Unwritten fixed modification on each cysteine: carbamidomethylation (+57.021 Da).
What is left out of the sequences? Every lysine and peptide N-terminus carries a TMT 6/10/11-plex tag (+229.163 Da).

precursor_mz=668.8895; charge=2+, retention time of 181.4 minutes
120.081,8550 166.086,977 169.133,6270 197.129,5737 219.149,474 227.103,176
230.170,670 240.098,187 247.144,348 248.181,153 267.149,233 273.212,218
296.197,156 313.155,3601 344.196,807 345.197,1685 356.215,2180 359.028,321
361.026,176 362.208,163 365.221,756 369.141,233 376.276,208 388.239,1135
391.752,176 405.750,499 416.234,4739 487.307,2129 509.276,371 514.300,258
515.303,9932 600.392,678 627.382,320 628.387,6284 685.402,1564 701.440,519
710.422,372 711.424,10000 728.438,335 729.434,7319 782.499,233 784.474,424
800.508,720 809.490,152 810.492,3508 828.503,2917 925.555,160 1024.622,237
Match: DAVITVPVFF (confidence 99%)
Modifications: only the fixed ones
Elemental formula: C63[13C]4H102N11[15N]O16
Cleavages seen: 9 of 9
From protein: Hypoxia up-regulated protein 1 (HYOU1, Q9Y4L1)
Taxon: Homo sapiens
Order taken from the database: none
Ions assigned: y1 (166.09), y2 (313.16), y4 (509.28), b1 (345.20), b2 (416.23), b3 (515.30), b4 (628.39), b5 (729.43), b6 (828.50), b7 (925.56), b8 (1024.62), b5-H2O (711.42), b6-H2O (810.49), a2 (388.24), a3 (487.31), a4 (600.39), a5 (701.44), a6 (800.51), int VP-CO (169.13), int VP (197.13), int VF-CO (219.15), int VF (247.14), int VPV (296.20), int PVF (344.20), imm. F (120.08), tag ion (230.17)

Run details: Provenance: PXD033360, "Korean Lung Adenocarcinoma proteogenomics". Organism of origin: Homo sapiens. Experimental condition: material: lung tissue; clinical group: never-smoker lung adenocarcinoma without EGFR or ALK alteration; extract: tryptic peptides, high-pH reversed-phase fraction, global proteome; fraction: 9. Peptides were generated by digestion with trypsin. The fragmentation method was HCD, and the measurements were made on Q Exactive.